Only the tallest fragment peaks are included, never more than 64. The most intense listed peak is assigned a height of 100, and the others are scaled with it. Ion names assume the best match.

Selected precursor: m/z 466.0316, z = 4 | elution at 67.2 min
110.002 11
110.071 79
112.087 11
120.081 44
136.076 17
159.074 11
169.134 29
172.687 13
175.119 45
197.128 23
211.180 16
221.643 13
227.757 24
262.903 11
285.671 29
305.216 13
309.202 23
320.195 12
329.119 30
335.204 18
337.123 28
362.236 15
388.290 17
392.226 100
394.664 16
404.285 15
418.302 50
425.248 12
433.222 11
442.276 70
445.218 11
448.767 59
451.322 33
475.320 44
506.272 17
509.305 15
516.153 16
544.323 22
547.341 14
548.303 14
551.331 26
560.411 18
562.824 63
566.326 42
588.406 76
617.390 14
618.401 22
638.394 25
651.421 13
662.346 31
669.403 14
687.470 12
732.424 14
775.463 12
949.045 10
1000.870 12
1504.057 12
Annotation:
- b5^2+, 392.226
- imm. H, 110.071
- y4, 442.276
- b8^2+, 562.824
- b6^2+, 448.767
- y1, 175.119
- b3^2+, 285.671
- y6, 638.394
- b4^2+, 335.204
- b1, 362.236
- b4, 669.403
- intact tag, 305.216
- y4^2+, 221.643
- y4-17, 425.248
- imm. R-17, 112.087
Rank 1: [TMTpro]-GHAVNLLDVPVPVAR (near certain)
Modified residues: a TMTpro tag on the N-terminus
Chemical formula: C78[13C]7H142N22[15N]2O22
Calculated monoisotopic mass: 1860.0906 Da
Mass error: +3.6 ppm
Bond coverage: 9 of 14
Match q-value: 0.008
Protein match: Dynamin-1-like protein (DNM1L, O00429)
Location: 620-634
Precursor neutral mass: 1860.097 Da

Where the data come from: Source species: Homo sapiens. Experimental condition: material: cells. Digestion protease: trypsin. The fragmentation method was HCD.